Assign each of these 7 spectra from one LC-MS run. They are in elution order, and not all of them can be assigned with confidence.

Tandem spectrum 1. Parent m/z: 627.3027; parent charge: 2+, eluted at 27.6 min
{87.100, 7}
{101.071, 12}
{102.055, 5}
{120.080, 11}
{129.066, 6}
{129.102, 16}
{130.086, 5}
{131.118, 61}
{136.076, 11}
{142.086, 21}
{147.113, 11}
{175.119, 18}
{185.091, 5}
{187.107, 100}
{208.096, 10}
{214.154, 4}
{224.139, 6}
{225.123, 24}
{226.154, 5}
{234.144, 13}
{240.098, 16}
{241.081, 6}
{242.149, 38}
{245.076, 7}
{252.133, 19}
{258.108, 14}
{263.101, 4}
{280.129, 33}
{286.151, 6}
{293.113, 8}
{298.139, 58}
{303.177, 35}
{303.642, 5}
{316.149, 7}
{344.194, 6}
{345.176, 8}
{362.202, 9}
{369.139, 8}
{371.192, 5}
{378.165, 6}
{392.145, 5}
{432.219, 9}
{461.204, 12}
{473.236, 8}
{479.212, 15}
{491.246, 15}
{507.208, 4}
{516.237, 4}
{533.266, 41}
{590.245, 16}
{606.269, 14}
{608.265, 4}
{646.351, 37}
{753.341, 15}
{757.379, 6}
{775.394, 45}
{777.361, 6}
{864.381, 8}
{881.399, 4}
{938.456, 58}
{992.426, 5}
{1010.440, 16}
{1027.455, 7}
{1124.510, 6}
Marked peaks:
Q immonium 101.071
a1+ 102.055
Y immonium 136.076
y1+ 175.119
y2-NH3+ 286.151
b2-H2O+ 298.139
y2+ 303.177
b2+ 316.149
y3+ 432.219
b3-H2O+ 461.204
b3+ 479.212
y4-NH3+ 516.237
y4+ 533.266
b4-H2O+ 590.245
y5+ 646.351
y6-H2O+ 757.379
y6+ 775.394
y7+ 938.456
Likeliest peptide: EK(cm)YEITEQR - 75%
Measured neutral mass: 1252.591 Da

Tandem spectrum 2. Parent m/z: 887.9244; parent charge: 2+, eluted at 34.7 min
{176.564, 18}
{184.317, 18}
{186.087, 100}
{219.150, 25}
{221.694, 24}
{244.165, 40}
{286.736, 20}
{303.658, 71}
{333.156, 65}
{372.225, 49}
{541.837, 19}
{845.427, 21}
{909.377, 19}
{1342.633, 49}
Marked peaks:
b2+ 186.087
y2+ 244.165
b3+ 333.156
y13+ 1342.633
Likeliest peptide: GQFVGDGTSNTIESHPK with an M+1 precursor - 90%
Molecular formula: C75H116N22O28
Source protein: S phase cyclin A-associated protein in the endoplasmic reticulum (SCAPER, Q9BY12)
Measured neutral mass: 1773.834 Da (M+1 peak)
Stretches of unproven order: G1-Q2, G5-H15, P16-K17

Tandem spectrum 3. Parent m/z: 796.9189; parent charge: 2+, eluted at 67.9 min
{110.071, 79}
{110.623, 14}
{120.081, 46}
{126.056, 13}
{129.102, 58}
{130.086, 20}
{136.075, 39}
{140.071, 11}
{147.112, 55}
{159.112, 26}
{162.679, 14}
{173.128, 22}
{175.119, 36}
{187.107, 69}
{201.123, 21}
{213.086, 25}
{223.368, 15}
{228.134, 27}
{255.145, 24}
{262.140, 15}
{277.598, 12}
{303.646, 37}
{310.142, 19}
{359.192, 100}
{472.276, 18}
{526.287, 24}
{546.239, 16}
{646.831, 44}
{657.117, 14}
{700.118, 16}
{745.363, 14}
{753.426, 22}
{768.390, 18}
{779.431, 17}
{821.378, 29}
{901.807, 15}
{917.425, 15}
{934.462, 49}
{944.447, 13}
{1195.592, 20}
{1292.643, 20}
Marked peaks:
y1-H2O+ 129.102
y1-NH3+ 130.086
y1+ 147.112
a2+ 159.112
b2+ 187.107
y2+ 262.140
PPD internal 310.142
y3+ 359.192
y4+ 472.276
y13++ 646.831
y12+ 1195.592
y13+ 1292.643
Likeliest peptide: SVLPPDGNGSPVLPDK with an M+1 precursor - 90%
Molecular formula: C70H114N18O24
Source protein: ADP-ribosylation factor-like protein 6-interacting protein 6 (ARL6IP6, Q8N6S5)
Measured neutral mass: 1591.823 Da (M+1 peak)
Stretches of unproven order: S1-V2, P5-V12

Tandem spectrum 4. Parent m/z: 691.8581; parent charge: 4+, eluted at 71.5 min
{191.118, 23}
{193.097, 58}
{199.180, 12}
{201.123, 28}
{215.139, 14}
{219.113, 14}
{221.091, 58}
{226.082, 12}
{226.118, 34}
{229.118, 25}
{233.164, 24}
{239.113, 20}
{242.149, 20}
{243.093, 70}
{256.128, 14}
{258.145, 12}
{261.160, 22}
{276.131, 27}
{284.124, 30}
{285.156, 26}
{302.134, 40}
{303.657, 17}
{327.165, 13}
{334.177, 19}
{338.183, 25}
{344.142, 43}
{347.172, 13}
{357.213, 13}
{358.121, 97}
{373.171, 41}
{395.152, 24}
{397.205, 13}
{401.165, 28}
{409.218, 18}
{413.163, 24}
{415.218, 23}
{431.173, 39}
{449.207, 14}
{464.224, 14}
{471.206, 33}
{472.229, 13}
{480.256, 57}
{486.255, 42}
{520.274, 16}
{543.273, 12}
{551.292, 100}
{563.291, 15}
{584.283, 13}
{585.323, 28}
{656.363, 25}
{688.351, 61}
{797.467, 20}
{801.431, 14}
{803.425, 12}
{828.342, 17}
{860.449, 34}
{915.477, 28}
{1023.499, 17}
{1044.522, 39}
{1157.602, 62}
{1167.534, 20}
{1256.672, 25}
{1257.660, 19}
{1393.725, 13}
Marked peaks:
a2+ 201.123
b2+ 229.118
AVA internal 242.149
PQT internal 327.165
y2+ 338.183
AFQ internal 347.172
K(cm)AV internal 357.213
DK(cm)A internal 373.171
b3-H2O+ 397.205
y3+ 409.218
b3+ 415.218
PQTH internal 464.224
y4+ 480.256
b4+ 486.255
y5+ 551.292
PQTHV internal 563.291
b5+ 585.323
b6+ 656.363
y6+ 688.351
y7+ 801.431
b7+ 803.425
y15++ 860.449
y8+ 915.477
y9+ 1044.522
y10+ 1157.602
y11+ 1256.672
y12+ 1393.725
Likeliest peptide: IDK(cm)AVAFQNPQTHVIENLHAAAYR - 75%
Measured neutral mass: 2763.403 Da

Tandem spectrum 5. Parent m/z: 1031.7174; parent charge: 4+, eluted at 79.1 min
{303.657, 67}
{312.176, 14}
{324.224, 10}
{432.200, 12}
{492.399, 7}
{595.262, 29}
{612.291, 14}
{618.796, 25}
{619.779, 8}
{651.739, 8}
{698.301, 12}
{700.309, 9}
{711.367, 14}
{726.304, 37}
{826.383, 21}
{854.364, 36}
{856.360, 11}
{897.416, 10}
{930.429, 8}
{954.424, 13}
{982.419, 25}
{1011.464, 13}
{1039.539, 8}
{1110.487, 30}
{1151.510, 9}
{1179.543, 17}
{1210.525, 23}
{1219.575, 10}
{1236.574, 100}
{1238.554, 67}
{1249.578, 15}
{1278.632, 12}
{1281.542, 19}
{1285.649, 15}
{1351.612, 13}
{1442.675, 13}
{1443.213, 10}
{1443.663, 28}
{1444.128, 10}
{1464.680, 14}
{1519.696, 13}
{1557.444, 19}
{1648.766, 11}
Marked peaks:
y2+ 312.176
PLL internal 324.224
b4+ 432.200
b5+ 595.262
y4+ 612.291
y10++ 618.796
b10++ 619.779
y5+ 711.367
b6+ 726.304
y6+ 826.383
b7+ 854.364
y7+ 897.416
b16-H2O++ 930.429
a8+ 954.424
b8+ 982.419
y8+ 1011.464
b9+ 1110.487
y10-NH3+ 1219.575
y10+ 1236.574
b10+ 1238.554
y22++ 1281.542
y11+ 1351.612
b25++ 1444.128
y12+ 1464.680
b14+ 1648.766
Likeliest peptide: RGSMYMQQQQPLLSTQDFN(deam)M(ox)AADIDPQNADVYHHR with an M+1 precursor - 60%; else RGSMYMQQQQPLLSTQ(deam)DFNM(ox)AADIDPQNADVYHHR with an M+1 precursor - 15%; else RGSMYMQQQQPLLSTQDFNM(ox)AADIDPQNADVYHHR with an M+2 precursor - 10%
Source protein: Mitochondrial import receptor subunit TOM70 (TOMM70, O94826)
Measured neutral mass: 4122.840 Da (M+1 peak)

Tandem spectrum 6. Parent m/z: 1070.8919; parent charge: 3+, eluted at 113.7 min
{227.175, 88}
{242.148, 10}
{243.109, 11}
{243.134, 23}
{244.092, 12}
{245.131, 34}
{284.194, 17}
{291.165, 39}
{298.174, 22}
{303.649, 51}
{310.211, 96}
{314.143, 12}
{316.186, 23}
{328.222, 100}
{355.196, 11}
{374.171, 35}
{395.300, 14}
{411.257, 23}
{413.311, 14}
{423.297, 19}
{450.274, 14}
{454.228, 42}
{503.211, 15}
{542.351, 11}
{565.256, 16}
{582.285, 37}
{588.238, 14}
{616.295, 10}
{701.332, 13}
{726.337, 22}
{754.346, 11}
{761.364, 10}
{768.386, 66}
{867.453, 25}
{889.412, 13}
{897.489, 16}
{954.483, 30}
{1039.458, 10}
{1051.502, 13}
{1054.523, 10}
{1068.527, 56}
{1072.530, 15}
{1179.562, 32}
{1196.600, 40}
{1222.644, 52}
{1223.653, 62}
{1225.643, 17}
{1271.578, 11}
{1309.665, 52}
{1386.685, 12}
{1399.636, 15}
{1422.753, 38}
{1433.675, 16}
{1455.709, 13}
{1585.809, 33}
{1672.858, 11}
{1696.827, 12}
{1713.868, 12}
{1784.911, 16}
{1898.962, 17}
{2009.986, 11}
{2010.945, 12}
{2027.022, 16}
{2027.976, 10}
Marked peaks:
b2+ 227.175
QI internal 242.148
QN internal 243.109
QD internal 244.092
y3+ 291.165
TIT-H2O internal 298.174
b3-H2O+ 310.211
QNA internal 314.143
TIT internal 316.186
b3+ 328.222
b4-H2O+ 423.297
y4+ 454.228
b5+ 542.351
y5-NH3+ 565.256
y5+ 582.285
y6+ 768.386
y7+ 867.453
y8+ 954.483
y9-NH3+ 1051.502
y9+ 1068.527
y10-NH3+ 1179.562
y11+ 1309.665
y12+ 1422.753
y13+ 1585.809
y14+ 1713.868
y15+ 1784.911
y16+ 1898.962
y17-NH3+ 2009.986
y17+ 2027.022
Likeliest peptide: IITITGTQDQIQNAQYLLQNSVK(cm)QYSGK - 75%
Measured neutral mass: 3209.654 Da

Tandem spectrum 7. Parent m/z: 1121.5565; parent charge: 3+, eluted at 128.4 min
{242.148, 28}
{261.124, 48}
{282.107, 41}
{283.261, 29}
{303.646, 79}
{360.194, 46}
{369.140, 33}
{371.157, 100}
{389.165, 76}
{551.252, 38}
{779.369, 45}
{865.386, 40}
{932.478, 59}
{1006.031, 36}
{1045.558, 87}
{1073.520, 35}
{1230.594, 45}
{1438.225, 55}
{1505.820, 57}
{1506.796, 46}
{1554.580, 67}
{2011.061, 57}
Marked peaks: -
Likeliest peptide: none found
Measured neutral mass: 3361.648 Da

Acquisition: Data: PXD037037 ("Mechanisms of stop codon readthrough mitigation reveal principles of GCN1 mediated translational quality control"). Species in the dataset: Caenorhabditis elegans and Homo sapiens. The protease here was trypsin. MS2 spectra: HCD, acquired on Q Exactive HF.